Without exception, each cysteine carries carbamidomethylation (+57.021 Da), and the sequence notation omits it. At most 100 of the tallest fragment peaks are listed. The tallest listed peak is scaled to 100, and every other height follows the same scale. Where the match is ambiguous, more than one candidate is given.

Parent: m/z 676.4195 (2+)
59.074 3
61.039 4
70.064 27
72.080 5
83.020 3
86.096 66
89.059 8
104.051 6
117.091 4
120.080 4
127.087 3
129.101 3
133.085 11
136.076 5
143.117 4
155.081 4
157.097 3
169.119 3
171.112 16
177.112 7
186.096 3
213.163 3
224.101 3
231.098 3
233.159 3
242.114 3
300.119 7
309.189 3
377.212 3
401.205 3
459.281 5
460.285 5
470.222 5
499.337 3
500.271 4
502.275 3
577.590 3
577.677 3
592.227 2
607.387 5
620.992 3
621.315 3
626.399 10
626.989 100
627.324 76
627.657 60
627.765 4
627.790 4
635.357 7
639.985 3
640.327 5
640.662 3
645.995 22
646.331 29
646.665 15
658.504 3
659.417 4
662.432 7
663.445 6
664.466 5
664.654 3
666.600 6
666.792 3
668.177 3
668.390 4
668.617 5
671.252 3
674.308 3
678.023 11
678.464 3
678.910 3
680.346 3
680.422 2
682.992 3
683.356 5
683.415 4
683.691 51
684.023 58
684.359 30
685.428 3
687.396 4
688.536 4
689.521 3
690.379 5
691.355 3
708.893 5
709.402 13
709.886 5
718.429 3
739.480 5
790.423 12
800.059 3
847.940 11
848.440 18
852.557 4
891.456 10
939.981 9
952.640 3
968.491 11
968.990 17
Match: IDATVLLGALPLR (90%)
Chemical formula: C62H110N16O17
Theoretical neutral mass: 1350.8235 Da
Intensity explained: 13%
Cleavages seen: 4 of 12
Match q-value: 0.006
From protein: Phosphatidylglycerophosphatase and protein-tyrosine phosphatase 1 (PTPMT1, F6S2U8)
Order taken from the database: I1-T4, G8-R13
Ion assignments: 86.096 immonium L/I, 70.064 immonium P, 626.399 y6, 72.080 immonium V, 739.480 y7, 500.271 b5, 852.557 y8, 401.205 b4

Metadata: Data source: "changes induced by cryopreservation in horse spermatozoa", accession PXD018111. This one is from Equus caballus. Experimental condition: material: spermatozoa; method: UHPLC-Q-TOF MS/MS, positive mode. Proteolysis: trypsin. MS/MS fragmentation: CID.